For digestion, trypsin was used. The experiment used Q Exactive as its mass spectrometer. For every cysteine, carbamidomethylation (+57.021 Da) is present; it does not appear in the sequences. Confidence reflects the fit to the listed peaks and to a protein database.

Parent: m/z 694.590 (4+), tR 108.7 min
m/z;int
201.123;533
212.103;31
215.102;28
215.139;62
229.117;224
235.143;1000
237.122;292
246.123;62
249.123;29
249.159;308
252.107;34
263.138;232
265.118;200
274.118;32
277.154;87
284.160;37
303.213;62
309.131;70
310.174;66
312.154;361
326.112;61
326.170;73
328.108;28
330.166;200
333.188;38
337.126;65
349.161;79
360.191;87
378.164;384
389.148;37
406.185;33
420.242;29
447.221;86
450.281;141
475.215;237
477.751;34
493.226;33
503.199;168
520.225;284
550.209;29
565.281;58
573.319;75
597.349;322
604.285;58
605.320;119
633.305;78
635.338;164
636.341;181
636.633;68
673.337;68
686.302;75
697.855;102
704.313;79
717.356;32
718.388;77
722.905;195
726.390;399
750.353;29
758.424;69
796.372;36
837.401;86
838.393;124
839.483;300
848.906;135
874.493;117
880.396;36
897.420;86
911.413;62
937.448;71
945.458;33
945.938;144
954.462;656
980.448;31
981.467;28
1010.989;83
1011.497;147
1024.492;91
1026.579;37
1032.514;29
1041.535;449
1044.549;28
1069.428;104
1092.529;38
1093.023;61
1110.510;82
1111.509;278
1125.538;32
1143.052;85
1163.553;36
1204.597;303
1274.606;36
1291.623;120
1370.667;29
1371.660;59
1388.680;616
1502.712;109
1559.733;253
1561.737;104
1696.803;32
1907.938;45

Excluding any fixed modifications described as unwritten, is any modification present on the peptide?
No, there is none to report.

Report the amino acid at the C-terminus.
That is arginine (R).

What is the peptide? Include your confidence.
YVDLTYIPNHGNPSYSDIEFFKR
P(correct): 0.99

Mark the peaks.
201.123 [internal DL-28]; 212.103 [internal PN]; 215.102 [internal VD]; 215.139 [internal LT]; 229.117 [internal DL]; 235.143 [a2]; 237.122 [internal TY-28]; 249.159 [internal YI-28]; 252.107 [internal NH]; 263.138 [b2]; 265.118 [internal TY]; 277.154 [internal YI]; 303.213 [y2]; 309.131 [internal NHG]; 312.154 [internal DLT-18]; 330.166 [internal DLT]; 349.161 [internal PNH]; 378.164 [b3]; 420.242 [y6^2]; 450.281 [y3]; 477.751 [y7^2]; 493.226 [internal DLTY]; 520.225 [internal PNHGN]; 550.209 [internal PSYSD]; 597.349 [y4]; 604.285 [y15^3]; 636.633 [y16^3]; 726.390 [y5]; 838.393 [y21^3]; 839.483 [y6]; 848.906 [y14^2]; 897.420 [y15-17^2]; 911.413 [b16^2]; 945.458 [y16-18^2]; 945.938 [y16-17^2]; 954.462 [y16^2]; 1010.989 [y17^2]; 1011.497 [y17^2 iso1]; 1024.492 [y8-17]; 1041.535 [y8]; 1092.529 [y18^2]; 1093.023 [y18^2 iso1]; 1143.052 [y19^2]; 1204.597 [y9]; 1274.606 [y10-17]; 1291.623 [y10]; 1370.667 [y11-18]; 1371.660 [y11-17]; 1388.680 [y11]; 1502.712 [y12]; 1559.733 [y13]; 1696.803 [y14]

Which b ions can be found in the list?
b2, b3 and b16.

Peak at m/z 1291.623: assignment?
It is y10 at m/z 1291.623: the last 10 residues (SYSDIEFFKR), charge 1+.